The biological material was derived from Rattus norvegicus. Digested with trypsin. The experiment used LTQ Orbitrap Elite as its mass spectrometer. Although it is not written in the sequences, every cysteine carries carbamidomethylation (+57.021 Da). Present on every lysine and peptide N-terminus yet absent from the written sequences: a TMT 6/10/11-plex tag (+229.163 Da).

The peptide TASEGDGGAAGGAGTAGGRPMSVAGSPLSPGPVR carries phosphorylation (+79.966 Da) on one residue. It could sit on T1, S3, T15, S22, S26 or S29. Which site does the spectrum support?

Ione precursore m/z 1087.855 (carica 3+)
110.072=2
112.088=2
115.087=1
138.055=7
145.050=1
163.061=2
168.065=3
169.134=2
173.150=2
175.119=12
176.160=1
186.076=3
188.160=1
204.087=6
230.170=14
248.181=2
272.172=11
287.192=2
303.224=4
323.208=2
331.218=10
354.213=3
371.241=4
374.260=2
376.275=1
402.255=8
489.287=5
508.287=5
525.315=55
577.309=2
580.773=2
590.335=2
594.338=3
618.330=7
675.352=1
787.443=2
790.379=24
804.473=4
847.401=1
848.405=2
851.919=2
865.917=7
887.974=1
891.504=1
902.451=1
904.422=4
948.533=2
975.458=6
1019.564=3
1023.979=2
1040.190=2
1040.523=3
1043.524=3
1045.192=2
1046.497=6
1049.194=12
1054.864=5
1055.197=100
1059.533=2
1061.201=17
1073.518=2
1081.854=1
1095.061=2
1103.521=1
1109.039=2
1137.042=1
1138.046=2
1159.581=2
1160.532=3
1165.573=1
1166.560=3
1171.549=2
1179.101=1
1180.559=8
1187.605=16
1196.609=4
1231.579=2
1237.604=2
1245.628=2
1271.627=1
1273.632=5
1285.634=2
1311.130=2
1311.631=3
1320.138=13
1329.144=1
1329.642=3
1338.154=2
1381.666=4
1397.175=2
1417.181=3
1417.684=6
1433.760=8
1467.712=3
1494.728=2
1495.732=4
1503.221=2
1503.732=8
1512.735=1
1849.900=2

Agreement with y8 at 902.451 and b26++ at 1180.559 is found for S29 but not for S26. With the modification on S29 there is a fit to y8 at 902.451, b25++ at 1137.042 and b26++ at 1180.559; with it on S22 there is not. Judged by b19++ at 865.917, b26++ at 1180.559 and b28++ at 1285.634, the fit is to S29 and not to T15. The site is S29, and the peptide is written TASEGDGGAAGGAGTAGGRPMSVAGSPLS[+79.9663]PGPVR.

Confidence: 98%
Fragment assignments: 112.088 imm(R-NH3), 175.119 y1, 230.170 intact tag, 303.224 a1, 331.218 b1, 354.213 y3-NH3, 371.241 y3, 374.260 a2, 402.255 b2, 489.287 b3, 508.287 y5-NH3, 525.315 y5, 590.335 a4, 594.338 y6-H3PO4, 618.330 b4, 675.352 b5, 790.379 b6, 804.473 y8-H3PO4, 847.401 b7, 848.405 b7 iso1, 865.917 b19++, 887.974 y19-H3PO4++, 891.504 y9-H3PO4, 902.451 y8, 904.422 b8, 948.533 y10-H3PO4, 975.458 b9, 1019.564 y11-H3PO4, 1046.497 b10, 1055.197 prec-H3PO4+++, 1081.854 prec-H2O+++, 1095.061 y25-H3PO4++, 1103.521 b11, 1137.042 b25++, 1160.532 b12, 1171.549 b26-H2O++, 1180.559 b26++, 1187.605 y28-H3PO4++, 1231.579 b13, 1273.632 y30-H3PO4++, 1285.634 b28++, 1320.138 b29-H3PO4++, 1338.154 y31-H3PO4++, 1381.666 y32-H3PO4++, 1397.175 b31-H3PO4++, 1417.181 y33-H3PO4++, 1417.684 y33-H3PO4++ iso1, 1433.760 y15-H3PO4